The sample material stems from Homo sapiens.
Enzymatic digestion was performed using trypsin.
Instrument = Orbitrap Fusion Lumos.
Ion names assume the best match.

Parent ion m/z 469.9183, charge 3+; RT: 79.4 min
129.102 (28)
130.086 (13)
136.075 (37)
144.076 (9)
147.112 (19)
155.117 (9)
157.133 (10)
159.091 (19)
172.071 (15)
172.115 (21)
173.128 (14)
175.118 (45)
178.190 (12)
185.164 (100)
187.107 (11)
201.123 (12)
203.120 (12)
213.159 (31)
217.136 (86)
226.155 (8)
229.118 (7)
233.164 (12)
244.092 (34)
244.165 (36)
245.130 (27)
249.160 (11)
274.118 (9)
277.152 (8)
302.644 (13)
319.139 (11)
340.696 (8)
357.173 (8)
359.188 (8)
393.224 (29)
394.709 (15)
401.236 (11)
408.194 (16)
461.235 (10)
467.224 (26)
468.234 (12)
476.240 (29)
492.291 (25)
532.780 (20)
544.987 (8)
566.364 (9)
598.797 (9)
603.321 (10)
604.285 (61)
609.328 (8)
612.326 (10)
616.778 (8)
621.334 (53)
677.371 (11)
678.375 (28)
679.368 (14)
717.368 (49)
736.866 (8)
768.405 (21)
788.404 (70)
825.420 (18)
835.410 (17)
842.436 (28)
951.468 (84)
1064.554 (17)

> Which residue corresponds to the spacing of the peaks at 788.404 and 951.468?
Subtraction gives 163.064, which matches the residue mass of tyrosine (Y) (163.063).

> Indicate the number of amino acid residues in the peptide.
Residue count: 11.

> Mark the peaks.
136.075 is imm(Y) | 175.118 is y1 | 185.164 is a2 | 213.159 is b2 | 217.136 is internal ML-CO | 245.130 is internal ML | 302.644 is y4 2+ | 359.188 is y5 2+ | 394.709 is y6 2+ | 408.194 is internal MLY | 467.224 is y3 | 476.240 is y7 2+ | 532.780 is y8 2+ | 604.285 is y4 | 717.368 is y5 | 788.404 is y6 | 951.468 is y7 | 1064.554 is y8

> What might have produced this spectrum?
LVMLYALHYER, 99%

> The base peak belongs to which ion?
Ion: a2. m/z: 185.164. Corresponds to the first 2 residues (LV), charge 1+, minus CO.